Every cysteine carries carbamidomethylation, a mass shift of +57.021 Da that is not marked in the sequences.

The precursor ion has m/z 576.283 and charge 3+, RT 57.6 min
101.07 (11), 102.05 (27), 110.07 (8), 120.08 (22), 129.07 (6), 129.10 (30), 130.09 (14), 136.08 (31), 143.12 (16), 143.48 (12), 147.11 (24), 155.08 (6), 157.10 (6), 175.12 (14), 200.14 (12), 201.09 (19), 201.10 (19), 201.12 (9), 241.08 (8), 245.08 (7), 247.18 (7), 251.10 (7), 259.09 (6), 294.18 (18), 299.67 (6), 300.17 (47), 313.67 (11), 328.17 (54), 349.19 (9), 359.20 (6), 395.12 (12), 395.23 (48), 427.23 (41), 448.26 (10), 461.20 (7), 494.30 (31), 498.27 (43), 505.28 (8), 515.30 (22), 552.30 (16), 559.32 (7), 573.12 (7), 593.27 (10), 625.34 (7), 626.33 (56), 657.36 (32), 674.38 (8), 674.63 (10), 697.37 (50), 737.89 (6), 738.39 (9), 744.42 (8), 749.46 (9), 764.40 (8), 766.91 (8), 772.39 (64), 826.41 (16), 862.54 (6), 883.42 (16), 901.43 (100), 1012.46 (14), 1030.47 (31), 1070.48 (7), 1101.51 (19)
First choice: (ac)-WVVAQAEEDYVTFK, 90%
Mods: acetylation on the N-terminus
Calculated mass: 1725.8250 Da
Intensity explained: 75%
Bond coverage: 12 of 13
Protein: Condensin complex subunit 1 (dpy-28, Q9U2M1)
Residues: 639-652
Protein's organism: Caenorhabditis elegans
Fragment matches: 147.11 [y1 +K] | 294.18 [y2 +F] | 395.23 [y3 +T] | 494.30 [y4 +V] | 657.36 [y5 +Y] | 772.39 [y6 +D] | 901.43 [y7 +E] | 1030.47 [y8 +E] | 1101.51 [y9 +A] | 328.17 [b2 +(ac)-WV] | 427.23 [b3 +V] | 498.27 [b4 +A] | 626.33 [b5 +Q] | 697.37 [b6 +A] | 826.41 [b7 +E] | 1070.48 [b9 +ED] | 129.10 [y1-H2O] | 130.09 [y1-NH3] | 883.42 [y7-H2O] | 1012.46 [y8-H2O] | 201.10 [a1] | 300.17 [a2] | 201.09 [internal AE] | 201.12 [internal VT] | 241.08 [internal EE-H2O] | 245.08 [internal ED] | 259.09 [internal EE] | 101.07 [immonium Q] | 102.05 [immonium E] | 120.08 [immonium F] | 136.08 [immonium Y]

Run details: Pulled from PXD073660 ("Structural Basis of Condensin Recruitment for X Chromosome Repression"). The sample derives from Caenorhabditis elegans. Proteolytic enzyme: trypsin. Instrument = Orbitrap Ascend.